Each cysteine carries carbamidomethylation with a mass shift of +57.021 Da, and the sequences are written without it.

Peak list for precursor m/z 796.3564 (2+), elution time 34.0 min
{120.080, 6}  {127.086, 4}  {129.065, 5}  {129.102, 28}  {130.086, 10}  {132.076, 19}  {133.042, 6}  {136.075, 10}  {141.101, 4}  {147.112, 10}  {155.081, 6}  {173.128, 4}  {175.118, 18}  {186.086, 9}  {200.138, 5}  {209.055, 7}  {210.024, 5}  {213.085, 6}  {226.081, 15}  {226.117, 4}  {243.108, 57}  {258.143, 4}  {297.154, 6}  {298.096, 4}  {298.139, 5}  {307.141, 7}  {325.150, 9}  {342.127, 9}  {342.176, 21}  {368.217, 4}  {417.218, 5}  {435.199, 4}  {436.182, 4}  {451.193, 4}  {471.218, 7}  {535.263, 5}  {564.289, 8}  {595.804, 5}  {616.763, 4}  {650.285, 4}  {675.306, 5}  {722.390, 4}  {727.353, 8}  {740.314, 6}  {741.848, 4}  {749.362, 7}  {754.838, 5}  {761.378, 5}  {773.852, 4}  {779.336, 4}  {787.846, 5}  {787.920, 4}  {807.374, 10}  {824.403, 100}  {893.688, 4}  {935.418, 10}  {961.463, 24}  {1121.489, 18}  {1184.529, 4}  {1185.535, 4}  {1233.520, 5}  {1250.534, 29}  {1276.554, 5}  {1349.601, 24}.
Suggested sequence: NQVECHPYFNQR, 99%
Mods: only the fixed ones; Calculated mass: 1590.6998 Da; Precursor mass error: -0.9 ppm; Matched intensity: 60%; Cleavages seen: 9 of 11; Observed mass: 1590.698 Da; Order not fixed by the main ion series: N1-Q2, N10-Q11
Peak assignments: y1 175.118; y3 417.218; y4 564.289; y5 727.353; y6 824.403; y7 961.463; y8 1121.489; y9 1250.534; y10 1349.601; y10++ 675.306; b2 243.108; b3 342.176; b4 471.218; y6-NH3 807.374; y9-H2O++ 616.763; b2-NH3 226.081; b3-NH3 325.150; p-NH3++ 787.846; internal CH 298.096; imm(F) 120.080; imm(C(cam)) 133.042; imm(Y) 136.075

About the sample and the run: Organism of origin: Homo sapiens. How were the ions fragmented? By HCD.